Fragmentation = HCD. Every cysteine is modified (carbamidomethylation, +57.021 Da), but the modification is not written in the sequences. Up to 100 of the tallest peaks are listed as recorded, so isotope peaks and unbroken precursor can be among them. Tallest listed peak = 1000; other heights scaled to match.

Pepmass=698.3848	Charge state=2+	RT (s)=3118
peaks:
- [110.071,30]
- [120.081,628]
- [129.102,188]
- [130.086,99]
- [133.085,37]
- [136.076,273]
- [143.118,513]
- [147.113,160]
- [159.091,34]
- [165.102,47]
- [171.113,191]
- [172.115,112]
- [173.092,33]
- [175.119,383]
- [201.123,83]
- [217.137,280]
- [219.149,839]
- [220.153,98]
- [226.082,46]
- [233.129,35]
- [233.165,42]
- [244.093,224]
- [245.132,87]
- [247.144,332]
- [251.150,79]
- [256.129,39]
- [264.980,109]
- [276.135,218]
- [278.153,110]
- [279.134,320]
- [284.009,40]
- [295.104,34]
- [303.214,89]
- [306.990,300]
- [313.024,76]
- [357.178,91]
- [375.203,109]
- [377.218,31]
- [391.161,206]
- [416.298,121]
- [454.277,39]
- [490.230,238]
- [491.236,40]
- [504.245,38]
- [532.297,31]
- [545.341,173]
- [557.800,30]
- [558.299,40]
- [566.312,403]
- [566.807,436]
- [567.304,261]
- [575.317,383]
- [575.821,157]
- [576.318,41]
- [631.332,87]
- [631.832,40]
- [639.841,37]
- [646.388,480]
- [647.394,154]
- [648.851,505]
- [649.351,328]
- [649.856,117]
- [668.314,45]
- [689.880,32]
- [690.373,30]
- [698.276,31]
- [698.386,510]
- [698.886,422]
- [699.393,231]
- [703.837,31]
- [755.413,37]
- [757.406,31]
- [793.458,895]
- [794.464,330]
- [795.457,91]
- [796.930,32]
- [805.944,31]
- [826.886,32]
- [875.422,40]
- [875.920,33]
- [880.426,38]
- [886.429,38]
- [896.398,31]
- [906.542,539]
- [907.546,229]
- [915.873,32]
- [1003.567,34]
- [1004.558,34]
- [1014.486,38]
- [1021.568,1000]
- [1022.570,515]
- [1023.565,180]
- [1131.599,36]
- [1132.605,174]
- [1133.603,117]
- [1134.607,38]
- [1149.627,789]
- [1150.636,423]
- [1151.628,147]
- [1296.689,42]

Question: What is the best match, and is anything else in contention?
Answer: VFQDLFTELKR [very high]

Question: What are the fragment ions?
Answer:
ion	m/z
y8	1021.568
y6	793.458
a2	219.149
y9	1149.627
immonium F	120.081
y7	906.542
y8 13C	1022.570
p++	698.386
y10++	648.851
y5	646.388
y9-NH3++	566.807
y9 13C	1150.636
p++ 13C	698.886
y9-H2O++	566.312
y9++	575.317
y1	175.119
b2	247.144
y6 13C	794.464
y10++ 13C	649.351
y9-NH3++ 13C	567.304
b4	490.230
p++ 13C2	699.393
y7 13C	907.546
internal QD	244.093
internal FQ	276.135
internal FQD	391.161
y8 13C2	1023.565
y9-NH3	1132.605
y4	545.341
y9++ 13C	575.821
y5 13C	647.394
y3	416.298
y9-NH3 13C	1133.603
y10++ 13C2	649.856
b3	375.203
a2 13C	220.153
internal QDL	357.178
y2	303.214
y10	1296.689
y9++ 13C2	576.318
b4 13C	491.236
y9-NH3 13C2	1134.607
internal FQDL	504.245
y10-H2O++	639.841
y8-H2O	1003.567

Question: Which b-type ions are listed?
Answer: b2, b3 and b4.

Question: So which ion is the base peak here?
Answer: Identity of m/z 1021.568: y8 - the last 8 residues (DLFTELKR), charge 1+.

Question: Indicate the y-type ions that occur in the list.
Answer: y1, y2, y3, y4, y5, y6, y7, y8, y9 and y10.

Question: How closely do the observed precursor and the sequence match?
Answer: Theoretical m/z 698.3852; mass error -0.5 ppm.